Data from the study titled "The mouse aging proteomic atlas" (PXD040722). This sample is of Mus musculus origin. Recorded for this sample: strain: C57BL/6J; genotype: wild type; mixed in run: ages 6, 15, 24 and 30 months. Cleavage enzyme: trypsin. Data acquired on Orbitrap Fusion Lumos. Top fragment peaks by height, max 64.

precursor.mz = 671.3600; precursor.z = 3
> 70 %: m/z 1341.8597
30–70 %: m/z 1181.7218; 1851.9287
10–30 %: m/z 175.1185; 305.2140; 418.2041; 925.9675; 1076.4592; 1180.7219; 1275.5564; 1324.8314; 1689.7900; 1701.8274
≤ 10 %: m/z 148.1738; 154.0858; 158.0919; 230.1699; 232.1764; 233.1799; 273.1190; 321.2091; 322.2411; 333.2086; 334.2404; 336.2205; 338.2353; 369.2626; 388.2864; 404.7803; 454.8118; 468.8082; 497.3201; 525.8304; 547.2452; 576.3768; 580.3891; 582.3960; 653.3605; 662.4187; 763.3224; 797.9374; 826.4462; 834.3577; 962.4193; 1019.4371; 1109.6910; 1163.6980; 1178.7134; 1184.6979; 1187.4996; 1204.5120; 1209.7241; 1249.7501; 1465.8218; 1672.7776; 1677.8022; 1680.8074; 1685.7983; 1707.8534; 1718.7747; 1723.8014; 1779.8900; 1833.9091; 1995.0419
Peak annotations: 175.1185 [y1]; 418.2041 [y4]; 547.2452 [y5]; 763.3224 [y7]; 834.3577 [y8]; 962.4193 [y9]; 1019.4371 [y10]; 1076.4592 [y11]; 1204.5120 [y12]; 1275.5564 [y13]; 369.2626 [b1(2+)]; 404.7803 [b2(2+)]; 468.8082 [b3(2+)]; 497.3201 [b4(2+)]; 525.8304 [b5(2+)]; 1178.7134 [b6]; 1249.7501 [b7]; 1465.8218 [b9]; 797.9374 [b10(2+)]; 826.4462 [b11(2+)]; 158.0919 [y1-NH3]; 273.1190 [y2-NH3]; 1187.4996 [y12-NH3]; 305.2140 [tag ion]
Proposed sequence: [TMTpro]-K[TMTpro]AQGGQASEEGADR (confidence 0.99)
Calculated monoisotopic mass: 2011.0580 Da; Share of listed intensity explained: 29%; Neutral mass: 2011.058 Da